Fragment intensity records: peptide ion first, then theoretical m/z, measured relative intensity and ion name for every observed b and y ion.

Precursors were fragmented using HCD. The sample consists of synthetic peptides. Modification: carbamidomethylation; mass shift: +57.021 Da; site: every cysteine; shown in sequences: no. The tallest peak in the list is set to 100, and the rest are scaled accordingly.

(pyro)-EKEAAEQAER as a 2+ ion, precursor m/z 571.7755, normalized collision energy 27
* 175.119 [25] [y1+]
* 240.134 [84] [b2+]
* 304.162 [18] [y2+]
* 352.172 [5] [y6++]
* 369.177 [54] [b3+]
* 375.199 [42] [y3+]
* 440.214 [55] [b4+]
* 452.212 [5] [y8++]
* 503.257 [64] [y4+]
* 511.251 [40] [b5+]
* 516.259 [4] [y9++]
* 632.300 [100] [y5+]
* 640.294 [19] [b6+]
* 703.337 [91] [y6+]
* 768.352 [8] [b7+]
* 774.374 [69] [y7+]
* 839.389 [4] [b8+]
* 903.417 [55] [y8+]
* 968.432 [8] [b9+]

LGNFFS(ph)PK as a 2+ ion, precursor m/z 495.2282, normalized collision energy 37
* 147.113 [69] [y1+]
* 171.113 [43] [b2+]
* 244.166 [100] [y2+]
* 285.156 [25] [b3+]
* 411.164 [15] [y3+]
* 558.232 [8] [y4+]
* 876.365 [31] [y7+]

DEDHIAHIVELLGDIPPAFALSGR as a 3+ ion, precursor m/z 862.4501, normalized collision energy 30
* 409.675 [6] [b7++]
* 409.730 [7] [y8++]
* 458.256 [56] [y9++]
* 466.217 [11] [b8++]
* 497.163 [2] [b4+]
* 503.294 [1] [y5+]
* 515.751 [8] [b9++]
* 580.273 [65] [b10++]
* 610.247 [3] [b5+]
* 636.815 [36] [b11++]
* 650.362 [4] [y6+]
* 681.284 [4] [b6+]
* 693.357 [10] [b12++]
* 721.399 [4] [y7+]
* 721.867 [4] [b13++]
* 779.381 [33] [b14++]
* 915.505 [100] [y9+]
* 931.427 [9] [b8+]
* 1028.589 [9] [y10+]
* 1030.495 [8] [b9+]
* 1143.616 [5] [y11+]
* 1159.538 [9] [b10+]
* 1200.637 [19] [y12+]
* 1272.622 [6] [b11+]
* 1313.721 [4] [y13+]
* 1385.706 [2] [b12+]
* 1557.754 [7] [b14+]
* 1670.838 [3] [b15+]

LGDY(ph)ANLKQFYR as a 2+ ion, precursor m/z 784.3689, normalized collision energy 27
* 171.113 [3] [b2+]
* 175.119 [31] [y1+]
* 286.140 [11] [b3+]
* 338.182 [30] [y2+]
* 485.251 [53] [y3+]
* 520.288 [4] [y8++]
* 529.169 [25] [b4+]
* 600.207 [19] [b5+]
* 613.309 [89] [y4+]
* 641.803 [67] [y9++]
* 699.316 [66] [y10++]
* 714.249 [26] [b6+]
* 727.827 [100] [y11++]
* 741.404 [91] [y5+]
* 827.333 [35] [b7+]
* 854.488 [36] [y6+]
* 955.428 [20] [b8+]
* 968.531 [47] [y7+]
* 1039.568 [32] [y8+]
* 1083.487 [13] [b9+]
* 1230.555 [12] [b10+]
* 1282.598 [4] [y9+]
* 1393.619 [9] [b11+]
* 1397.625 [3] [y10+]
* 1454.646 [3] [y11+]